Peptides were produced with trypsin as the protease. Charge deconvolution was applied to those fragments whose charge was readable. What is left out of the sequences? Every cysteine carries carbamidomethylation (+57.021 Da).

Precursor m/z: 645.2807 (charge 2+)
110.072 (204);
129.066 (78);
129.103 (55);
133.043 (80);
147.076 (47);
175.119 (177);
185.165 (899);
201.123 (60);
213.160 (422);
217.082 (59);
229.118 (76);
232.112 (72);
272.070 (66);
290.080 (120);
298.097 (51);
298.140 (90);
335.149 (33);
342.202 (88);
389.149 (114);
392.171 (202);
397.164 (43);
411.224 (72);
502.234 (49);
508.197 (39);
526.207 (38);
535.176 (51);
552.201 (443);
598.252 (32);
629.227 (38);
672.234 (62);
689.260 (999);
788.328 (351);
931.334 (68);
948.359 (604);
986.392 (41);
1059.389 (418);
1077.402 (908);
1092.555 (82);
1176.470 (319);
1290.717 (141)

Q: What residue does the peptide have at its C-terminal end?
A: That is arginine (R).

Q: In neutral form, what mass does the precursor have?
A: 1288.547 Da; that is (m/z − 1.00728) times 2.

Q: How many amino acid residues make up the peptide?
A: It has 10 residues.

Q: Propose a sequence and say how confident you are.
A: IVECVHCGCR
How sure: 99%

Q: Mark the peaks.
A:
110.07	Imm-H
133.04	Imm-C(cam)
175.12	y1
185.17	a2
201.12	int. VE-28
213.16	b2
229.12	int. VE
272.07	int. EC-18
290.08	int. EC
298.10	int. HC
335.15	y2
342.20	b3
389.15	int. VEC
392.17	y3
397.16	int. CVH
502.23	b4
526.21	int. ECVH
535.18	y4-17
552.20	y4
672.23	y5-17
689.26	y5
788.33	y6
931.33	y7-17
948.36	y7
1059.39	y8-18
1077.40	y8
1176.47	y9